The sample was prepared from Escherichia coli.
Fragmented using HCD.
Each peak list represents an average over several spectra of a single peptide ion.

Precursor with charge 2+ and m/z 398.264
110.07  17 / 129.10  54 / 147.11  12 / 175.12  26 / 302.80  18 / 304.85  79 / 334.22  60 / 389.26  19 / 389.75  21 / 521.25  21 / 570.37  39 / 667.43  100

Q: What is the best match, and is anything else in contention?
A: KPGKLPR - near certain, 99%

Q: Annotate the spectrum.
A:
  175.12 y1
  334.22 y6 2+
  389.26 precursor-H2O 2+
  389.75 precursor-NH3 2+
  570.37 y5
  667.43 y6

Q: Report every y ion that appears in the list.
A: y1, y5 and y6.

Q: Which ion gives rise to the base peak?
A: The peak at m/z 667.43 is y6: the last 6 residues (PGKLPR), charge 1+.

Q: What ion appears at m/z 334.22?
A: The m/z 334.22 peak is y6 2+, meaning the last 6 residues (PGKLPR), charge 2+.